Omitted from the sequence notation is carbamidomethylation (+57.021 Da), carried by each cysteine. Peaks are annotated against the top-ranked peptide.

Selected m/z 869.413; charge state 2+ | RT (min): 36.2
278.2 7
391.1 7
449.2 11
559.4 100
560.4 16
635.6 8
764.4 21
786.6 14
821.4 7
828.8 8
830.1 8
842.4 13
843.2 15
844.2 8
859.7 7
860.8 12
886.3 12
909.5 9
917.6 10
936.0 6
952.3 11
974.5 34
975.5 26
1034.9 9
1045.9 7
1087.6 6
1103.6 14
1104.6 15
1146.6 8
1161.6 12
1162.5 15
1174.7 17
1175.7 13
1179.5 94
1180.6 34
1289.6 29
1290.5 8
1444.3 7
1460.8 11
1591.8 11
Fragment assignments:
278.2: y2 +MK
391.1: y3 +L
559.4: y5 +PA
786.6: y7 +NI
917.6: y8 +M
974.5: y9 +G
1103.6: y10 +E
1174.7: y11 +A
1289.6: y12 +D
449.2: b4
764.4: b7 +DAE
821.4: b8 +G
952.3: b9 +M
1179.5: b11 +NI
1460.8: b14 +PAL
1591.8: b15 +M
1161.6: b11-H2O
1162.5: b11-NH3
860.8: precursor-H2O^2
560.4: y5 iso1
975.5: y9 iso1
1175.7: y11 iso1
1180.6: b11 iso1
1290.5: y12 iso1
Rank 1: N(deam)GLYDAEGMNIPALMK 0.98
Modifications: deamidation on N1
Molecular formula: C75H120N18O25S2
Monoisotopic mass: 1736.8113 Da
Cleavages seen: 10 of 15
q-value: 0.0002
Observed mass: 1736.811 Da
Stretches of unproven order: N1-Y4, N10-I11, P12-A13

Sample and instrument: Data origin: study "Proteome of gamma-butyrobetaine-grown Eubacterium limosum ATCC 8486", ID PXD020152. Organism of origin: Eubacterium limosum. Experimental condition: strain: ATCC 8486; genome: CP019962.1; material: cells; treatment: gamma-butyrobetaine as growth substrate; dose: 50 mM; medium: defined anaerobic low salt medium. Proteins were subjected to digestion with trypsin. Instrument: Orbitrap Fusion. Fragments were measured at unit resolution, so match them within 0.5 m/z.